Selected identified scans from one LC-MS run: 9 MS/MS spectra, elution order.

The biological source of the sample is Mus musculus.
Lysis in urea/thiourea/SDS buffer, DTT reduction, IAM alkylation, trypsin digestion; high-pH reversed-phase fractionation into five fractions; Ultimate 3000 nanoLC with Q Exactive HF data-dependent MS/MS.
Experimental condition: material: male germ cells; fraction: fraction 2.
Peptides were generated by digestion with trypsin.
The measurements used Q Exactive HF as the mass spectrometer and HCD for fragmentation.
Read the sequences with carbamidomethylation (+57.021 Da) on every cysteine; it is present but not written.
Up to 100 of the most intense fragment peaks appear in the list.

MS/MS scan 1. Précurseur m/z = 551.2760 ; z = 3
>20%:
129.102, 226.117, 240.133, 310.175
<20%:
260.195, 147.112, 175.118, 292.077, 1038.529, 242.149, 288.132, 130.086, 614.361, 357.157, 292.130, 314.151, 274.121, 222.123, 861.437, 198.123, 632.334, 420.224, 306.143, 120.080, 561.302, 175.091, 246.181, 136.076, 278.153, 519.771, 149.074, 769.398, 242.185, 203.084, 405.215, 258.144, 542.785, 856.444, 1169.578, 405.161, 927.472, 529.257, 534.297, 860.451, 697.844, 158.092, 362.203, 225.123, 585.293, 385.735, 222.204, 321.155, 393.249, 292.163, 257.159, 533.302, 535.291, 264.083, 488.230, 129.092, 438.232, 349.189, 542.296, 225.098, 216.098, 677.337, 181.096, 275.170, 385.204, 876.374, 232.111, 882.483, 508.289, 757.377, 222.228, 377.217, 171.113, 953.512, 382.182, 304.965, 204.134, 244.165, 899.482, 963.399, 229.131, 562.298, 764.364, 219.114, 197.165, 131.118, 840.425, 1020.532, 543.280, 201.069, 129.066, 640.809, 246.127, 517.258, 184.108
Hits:
  EKPQMPTAHAAQSQK [99%]
Molecular formula: C69H114N22O23S
Calculated monoisotopic mass: 1650.8148 Da
Species: Mus musculus
Measured neutral mass: 1650.806 Da
Peaks accounted for: 129.102 y1-H2O, 130.086 y1-NH3, 147.112 y1, 240.133 b2-H2O, 257.159 y2-H2O, 258.144 b2, 275.170 y2, 362.203 y3, 385.204 y7^2, 519.771 y10^2, 543.280 y5-H2O, 561.302 y5, 585.293 y11^2, 632.334 y6, 640.809 y12-NH3^2, 697.844 y13^2, 769.398 y7, 840.425 y8, 1020.532 y10-H2O, 1038.529 y10, 1169.578 y11

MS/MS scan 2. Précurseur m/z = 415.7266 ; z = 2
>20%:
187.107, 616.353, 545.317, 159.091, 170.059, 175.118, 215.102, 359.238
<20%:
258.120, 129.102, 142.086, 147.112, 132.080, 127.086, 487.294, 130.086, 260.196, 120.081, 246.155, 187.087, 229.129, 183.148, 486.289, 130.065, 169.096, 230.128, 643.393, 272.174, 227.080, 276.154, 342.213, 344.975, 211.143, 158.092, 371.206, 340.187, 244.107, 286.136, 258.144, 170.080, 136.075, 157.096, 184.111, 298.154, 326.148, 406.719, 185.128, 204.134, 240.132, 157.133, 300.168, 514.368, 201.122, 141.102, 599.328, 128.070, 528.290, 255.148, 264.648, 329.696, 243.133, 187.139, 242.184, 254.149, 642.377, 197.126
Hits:
  DVAWIAR [99%]
Molecular formula: C38H59N11O10
Calculated monoisotopic mass: 829.4446 Da
Species: Mus musculus
Measured neutral mass: 829.439 Da
Peaks accounted for: 157.133 int IA-CO, 158.092 y1-NH3, 159.091 immonium W, 175.118 y1, 185.128 int IA, 187.107 a2, 215.102 b2, 229.129 y2-NH3, 230.128 int AW-CO, 246.155 y2, 258.120 int AW, 258.144 a3, 264.648 y4-NH3^2, 286.136 b3, 300.168 y5-NH3^2, 342.213 y3-NH3, 359.238 y3, 371.206 int AWI, 406.719 p-H2O^2, 528.290 y4-NH3, 545.317 y4, 599.328 y5-NH3, 616.353 y5

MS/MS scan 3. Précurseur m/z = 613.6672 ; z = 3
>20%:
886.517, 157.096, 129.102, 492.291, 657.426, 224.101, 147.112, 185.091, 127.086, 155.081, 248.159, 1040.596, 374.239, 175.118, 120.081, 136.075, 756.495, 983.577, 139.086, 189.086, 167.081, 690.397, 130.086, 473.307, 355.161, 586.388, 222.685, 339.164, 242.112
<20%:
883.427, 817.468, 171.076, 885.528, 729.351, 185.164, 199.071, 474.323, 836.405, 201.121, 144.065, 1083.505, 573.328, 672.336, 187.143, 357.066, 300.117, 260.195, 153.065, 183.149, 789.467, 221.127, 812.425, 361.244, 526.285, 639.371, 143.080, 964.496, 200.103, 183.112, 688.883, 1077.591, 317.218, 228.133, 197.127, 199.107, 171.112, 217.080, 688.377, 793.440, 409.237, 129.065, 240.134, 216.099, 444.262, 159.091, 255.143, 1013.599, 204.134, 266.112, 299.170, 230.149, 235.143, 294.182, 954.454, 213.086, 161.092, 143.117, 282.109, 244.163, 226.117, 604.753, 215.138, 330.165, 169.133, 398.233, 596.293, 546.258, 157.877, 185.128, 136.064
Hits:
  KENTAQGPGAEVALVGGLK [99%]
Molecular formula: C79H135N23O27
Calculated monoisotopic mass: 1837.9898 Da
Species: Mus musculus
Measured neutral mass: 1837.980 Da
Peaks accounted for: 129.102 y1-H2O, 130.086 y1-NH3, 147.112 y1, 226.117 int PGA, 228.133 int GGL, 230.149 a2, 240.134 b2-H2O, 260.195 y2, 317.218 y3, 355.161 b3-NH3, 374.239 y4, 473.307 y5, 586.388 y6, 639.371 y14-H2O^2, 657.426 y7, 672.336 b6, 729.351 b7, 756.495 y8, 883.427 b9, 885.528 y9, 954.454 b10, 1013.599 y11, 1083.505 b11

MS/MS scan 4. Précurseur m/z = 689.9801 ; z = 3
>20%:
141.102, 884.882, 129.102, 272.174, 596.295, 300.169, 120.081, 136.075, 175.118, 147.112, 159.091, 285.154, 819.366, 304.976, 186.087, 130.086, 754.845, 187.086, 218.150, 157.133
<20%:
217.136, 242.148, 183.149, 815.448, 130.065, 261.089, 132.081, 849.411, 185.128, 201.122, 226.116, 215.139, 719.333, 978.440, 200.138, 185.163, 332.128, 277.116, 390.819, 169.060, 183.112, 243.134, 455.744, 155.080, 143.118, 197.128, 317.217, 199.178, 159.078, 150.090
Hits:
  LWMEAMDGREPVYNSNR [90%]
Molecular formula: C88H134N26O28S2
Calculated monoisotopic mass: 2066.9302 Da
Species: Mus musculus
Measured neutral mass: 2066.918 Da
Peaks accounted for: 136.075 immonium Y, 159.091 immonium W, 175.118 y1, 272.174 a2, 300.169 b2, 332.128 int MEA, 596.295 y10^2, 719.333 y12^2, 754.845 y13^2, 819.366 y14^2, 849.411 y7, 884.882 y15^2

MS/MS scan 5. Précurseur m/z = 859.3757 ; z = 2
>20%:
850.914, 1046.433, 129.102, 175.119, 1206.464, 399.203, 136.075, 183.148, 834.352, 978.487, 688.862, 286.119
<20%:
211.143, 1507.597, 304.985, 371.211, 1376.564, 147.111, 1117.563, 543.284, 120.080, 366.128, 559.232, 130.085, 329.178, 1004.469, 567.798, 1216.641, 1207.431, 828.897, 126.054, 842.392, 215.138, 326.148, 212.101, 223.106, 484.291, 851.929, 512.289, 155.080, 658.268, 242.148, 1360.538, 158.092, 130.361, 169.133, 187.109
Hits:
  LPMGLCPDMCPAAER [99%]
Molecular formula: C70H116N20O22S4
Calculated monoisotopic mass: 1716.7456 Da
Species: Mus musculus
Measured neutral mass: 1716.737 Da
Peaks accounted for: 158.092 y1-NH3, 175.119 y1, 183.148 a2, 211.143 b2, 286.119 int PMG, 371.211 a4, 399.203 b4, 484.291 a5, 512.289 b5, 543.284 y5, 559.232 int PMGLC, 834.352 y7, 1046.433 y9, 1206.464 y10, 1376.564 y12, 1507.597 y13

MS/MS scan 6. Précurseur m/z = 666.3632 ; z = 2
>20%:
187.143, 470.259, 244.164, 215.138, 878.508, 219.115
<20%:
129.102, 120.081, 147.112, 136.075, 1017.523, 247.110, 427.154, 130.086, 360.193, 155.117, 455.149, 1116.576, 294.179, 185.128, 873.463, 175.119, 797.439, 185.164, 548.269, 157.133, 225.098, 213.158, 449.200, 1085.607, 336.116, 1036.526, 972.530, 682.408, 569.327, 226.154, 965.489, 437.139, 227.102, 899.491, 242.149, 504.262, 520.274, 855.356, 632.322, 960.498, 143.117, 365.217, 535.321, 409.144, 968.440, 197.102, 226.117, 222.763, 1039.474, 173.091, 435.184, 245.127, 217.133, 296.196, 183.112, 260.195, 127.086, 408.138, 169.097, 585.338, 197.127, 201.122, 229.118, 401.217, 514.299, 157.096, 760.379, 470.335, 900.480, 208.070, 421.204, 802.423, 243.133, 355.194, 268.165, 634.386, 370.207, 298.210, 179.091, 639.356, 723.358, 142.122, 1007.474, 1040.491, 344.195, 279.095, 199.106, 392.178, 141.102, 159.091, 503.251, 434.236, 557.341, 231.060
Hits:
  M[+15.9949]VLVLQQLEDK [90%]
Molecular formula: C58H102N14O19S
Calculated monoisotopic mass: 1330.7166 Da
Species: Mus musculus
Measured neutral mass: 1330.712 Da
Peaks accounted for: 129.102 y1-H2O, 130.086 y1-NH3, 147.112 y1, 183.112 b2-CH4SO, 219.115 a2, 247.110 b2, 296.196 b3-CH4SO, 360.193 b3, 504.262 y4, 632.322 y5, 760.379 y6, 873.463 y7, 972.530 y8, 1085.607 y9
Further peaks fit a co-eluting peptide: DDSHPFVGLAFK, 2+, precursor 666.83. Ions: 231.060 b2, 294.179 y2, 365.217 y3, 455.149 b4, 535.321 y5, 634.386 y6, 855.356 b8, 878.508 y8, 968.440 b9, 1039.474 b10

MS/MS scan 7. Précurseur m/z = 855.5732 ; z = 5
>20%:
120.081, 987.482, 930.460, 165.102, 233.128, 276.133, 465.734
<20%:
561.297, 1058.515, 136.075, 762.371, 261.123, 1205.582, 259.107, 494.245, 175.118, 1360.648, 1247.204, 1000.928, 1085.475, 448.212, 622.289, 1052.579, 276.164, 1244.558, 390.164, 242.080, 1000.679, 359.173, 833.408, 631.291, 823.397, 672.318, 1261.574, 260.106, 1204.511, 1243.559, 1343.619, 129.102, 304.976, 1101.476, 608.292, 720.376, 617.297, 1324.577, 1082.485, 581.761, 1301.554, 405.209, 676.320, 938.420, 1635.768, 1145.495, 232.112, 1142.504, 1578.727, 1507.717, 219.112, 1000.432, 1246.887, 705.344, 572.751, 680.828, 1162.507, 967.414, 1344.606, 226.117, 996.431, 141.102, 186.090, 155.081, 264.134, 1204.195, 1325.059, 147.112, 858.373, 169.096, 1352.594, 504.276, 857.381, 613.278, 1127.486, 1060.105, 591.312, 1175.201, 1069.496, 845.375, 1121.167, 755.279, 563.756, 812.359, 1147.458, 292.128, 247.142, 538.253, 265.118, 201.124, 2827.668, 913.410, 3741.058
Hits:
  FQPYESYDARPCIPEHNPYRPGYGYDYDFDLGTDR [90%]
Molecular formula: C193H261N49O61S
Calculated monoisotopic mass: 4272.8548 Da
Species: Mus musculus
Measured neutral mass: 4272.830 Da
Peaks accounted for: 120.081 immonium F, 136.075 immonium Y, 175.118 y1, 259.107 b2-NH3, 276.133 b2, 390.164 int PYE, 448.212 y4, 561.297 y5, 676.320 y6, 823.397 y7, 938.420 y8, 1085.475 y18^2, 1101.476 y9, 1142.504 y19^2, 1246.887 y31^3

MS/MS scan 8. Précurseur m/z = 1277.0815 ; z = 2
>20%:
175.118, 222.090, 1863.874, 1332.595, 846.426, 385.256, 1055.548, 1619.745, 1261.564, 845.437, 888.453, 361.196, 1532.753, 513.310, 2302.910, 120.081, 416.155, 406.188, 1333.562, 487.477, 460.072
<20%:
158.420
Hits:
  EQFGNNPFSSLAGNSDNSSSQPLR [90%]
Molecular formula: C106H161N33O41
Calculated monoisotopic mass: 2552.1528 Da
Species: Mus musculus
Measured neutral mass: 2552.148 Da
Peaks accounted for: 120.081 immonium F, 175.118 y1, 385.256 y3, 513.310 y4, 888.453 y8, 1261.564 y12, 1332.595 y13, 1532.753 y15, 1619.745 y16, 1863.874 y18

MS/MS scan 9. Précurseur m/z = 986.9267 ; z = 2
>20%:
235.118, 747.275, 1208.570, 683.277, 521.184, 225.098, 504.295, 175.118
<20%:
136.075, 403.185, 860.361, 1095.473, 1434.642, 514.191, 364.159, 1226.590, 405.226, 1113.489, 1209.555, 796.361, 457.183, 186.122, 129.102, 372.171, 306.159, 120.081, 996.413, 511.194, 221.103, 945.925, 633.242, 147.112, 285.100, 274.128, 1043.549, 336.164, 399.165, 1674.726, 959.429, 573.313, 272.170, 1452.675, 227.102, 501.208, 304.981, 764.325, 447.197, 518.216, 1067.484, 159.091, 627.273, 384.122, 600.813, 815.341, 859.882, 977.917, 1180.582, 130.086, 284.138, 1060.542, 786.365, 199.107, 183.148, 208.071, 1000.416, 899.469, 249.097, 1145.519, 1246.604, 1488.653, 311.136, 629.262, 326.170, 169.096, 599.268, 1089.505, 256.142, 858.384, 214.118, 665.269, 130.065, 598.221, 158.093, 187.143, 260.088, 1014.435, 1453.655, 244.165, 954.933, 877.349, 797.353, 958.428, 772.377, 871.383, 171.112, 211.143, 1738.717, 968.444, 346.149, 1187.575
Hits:
  HPWDDISYVLPEHM[+15.9949]SM [90%]
Molecular formula: C88H125N21O27S2
Calculated monoisotopic mass: 1971.8495 Da
Species: Mus musculus
Measured neutral mass: 1971.839 Da
Peaks accounted for: 136.075 immonium Y, 159.091 immonium W, 183.148 int LP-CO, 199.107 int PE-CO, 211.143 int LP, 227.102 int PE, 235.118 b2, 256.142 int PW-CO, 284.138 int PW, 285.100 int HM[+15.9949], 346.149 int PEH-H2O, 364.159 int PEH, 384.122 y3, 399.165 int PWD, 403.185 b3-H2O, 457.183 y4-CH4SO, 511.194 int PEHM[+15.9949], 514.191 int PWDD, 518.216 b4-H2O, 521.184 y4, 627.273 int PWDDI, 633.242 b5-H2O, 683.277 y6-CH4SO, 747.275 y6, 764.325 b6, 786.365 b13-H2O^2, 796.361 y7-CH4SO, 859.882 b14-H2O^2, 860.361 y7, 954.933 p-CH4SO^2, 959.429 y8, 977.917 p-H2O^2, 996.413 b8-H2O, 1014.435 b8, 1095.473 b9-H2O, 1113.489 b9, 1145.519 y10-CH4SO, 1208.570 b10-H2O, 1226.590 b10, 1434.642 b12-H2O, 1452.675 b12, 1488.653 y13-CH4SO, 1738.717 y14